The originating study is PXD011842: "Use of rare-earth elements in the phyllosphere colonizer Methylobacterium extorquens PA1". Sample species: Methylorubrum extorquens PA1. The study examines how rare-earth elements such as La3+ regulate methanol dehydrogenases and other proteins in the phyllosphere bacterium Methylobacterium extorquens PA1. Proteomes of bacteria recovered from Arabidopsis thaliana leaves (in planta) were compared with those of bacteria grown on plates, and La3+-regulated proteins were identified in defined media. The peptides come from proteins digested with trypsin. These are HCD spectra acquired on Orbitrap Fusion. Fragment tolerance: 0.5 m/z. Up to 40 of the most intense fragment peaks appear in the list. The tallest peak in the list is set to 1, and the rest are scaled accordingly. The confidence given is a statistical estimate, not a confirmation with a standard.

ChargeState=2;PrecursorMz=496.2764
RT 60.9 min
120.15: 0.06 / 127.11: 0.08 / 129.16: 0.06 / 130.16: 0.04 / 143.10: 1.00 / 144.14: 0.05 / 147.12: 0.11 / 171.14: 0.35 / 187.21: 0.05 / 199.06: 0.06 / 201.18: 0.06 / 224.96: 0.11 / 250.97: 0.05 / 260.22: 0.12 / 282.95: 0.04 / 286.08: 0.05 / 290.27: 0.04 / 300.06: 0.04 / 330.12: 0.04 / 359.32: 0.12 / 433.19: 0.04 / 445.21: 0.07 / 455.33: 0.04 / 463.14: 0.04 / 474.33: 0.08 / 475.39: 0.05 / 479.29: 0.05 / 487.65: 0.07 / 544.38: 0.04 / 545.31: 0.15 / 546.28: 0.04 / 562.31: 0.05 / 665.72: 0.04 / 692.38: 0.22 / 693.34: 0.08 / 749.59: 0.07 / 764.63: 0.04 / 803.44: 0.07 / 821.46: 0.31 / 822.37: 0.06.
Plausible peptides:
- AVEFADVLK (almost certain)
Chemical formula: C46H74N10O14
Share of listed intensity explained: 69%
Backbone bonds with an ion: 7 of 8
Residues whose order the peaks leave open: A1-V2
Fragment assignments: 120.15 immonium F | 129.16 y1-H2O | 143.10 a2 | 147.12 y1 | 171.14 b2 | 260.22 y2 | 300.06 b3 | 359.32 y3 | 474.33 y4 | 545.31 y5 | 546.28 y5 13C | 692.38 y6 | 693.34 y6 13C | 803.44 y7-H2O | 821.46 y7 | 822.37 y7 13C